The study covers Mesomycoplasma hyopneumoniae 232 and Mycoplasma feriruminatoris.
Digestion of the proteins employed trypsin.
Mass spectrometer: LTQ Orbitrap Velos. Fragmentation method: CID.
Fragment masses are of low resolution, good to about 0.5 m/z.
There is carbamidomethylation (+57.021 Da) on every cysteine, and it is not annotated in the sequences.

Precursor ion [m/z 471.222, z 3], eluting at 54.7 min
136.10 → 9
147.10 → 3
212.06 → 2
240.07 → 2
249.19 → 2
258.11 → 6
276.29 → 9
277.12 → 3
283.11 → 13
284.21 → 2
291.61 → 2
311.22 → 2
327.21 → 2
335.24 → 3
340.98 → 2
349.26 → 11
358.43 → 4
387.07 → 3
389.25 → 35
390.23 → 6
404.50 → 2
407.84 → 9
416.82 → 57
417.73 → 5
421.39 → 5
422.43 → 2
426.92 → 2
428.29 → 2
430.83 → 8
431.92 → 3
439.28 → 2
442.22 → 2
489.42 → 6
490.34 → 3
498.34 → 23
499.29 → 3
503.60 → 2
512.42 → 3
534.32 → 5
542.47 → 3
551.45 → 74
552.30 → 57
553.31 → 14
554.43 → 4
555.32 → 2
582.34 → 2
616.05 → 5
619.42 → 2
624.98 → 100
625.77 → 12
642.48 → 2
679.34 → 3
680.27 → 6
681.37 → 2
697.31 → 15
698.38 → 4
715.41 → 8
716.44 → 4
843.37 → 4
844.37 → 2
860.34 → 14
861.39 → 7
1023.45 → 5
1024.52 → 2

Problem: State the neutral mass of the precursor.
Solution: 1410.644 Da, obtained as 3 × (m/z − 1.00728).

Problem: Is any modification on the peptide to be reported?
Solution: Negative.

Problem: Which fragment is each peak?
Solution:
y1 +K 147.10
y2 +E 276.29
y3 +I 389.25
y4 +Y 552.30
y5 +Y 715.41
y5 2+ 358.43
y8 2+ +RDD 551.45
y9 2+ +F 624.98
y9 3+ 416.82
b4 2+ 291.61
b5 +D 697.31
b6 +Y 860.34
b6 2+ 430.83
b7 +Y 1023.45
b7 2+ 512.42
y2-H2O 258.11
y4-H2O 534.32
b5-H2O 679.34
b5-NH3 680.27
b6-NH3 843.37
a2 283.11
b5 2+ or y5-H2O 2+ 349.26
immonium Y 136.10
y3 iso1 390.23
y4 iso1 553.31
b5-NH3 iso1 681.37
y5 iso1 716.44
b6-NH3 iso1 844.37
b6 iso1 861.39
b7 iso1 1024.52

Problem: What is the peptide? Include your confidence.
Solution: YFRDDYYIEK [0.99]

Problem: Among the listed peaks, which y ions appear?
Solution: y1, y2, y3, y4, y5, y8 and y9.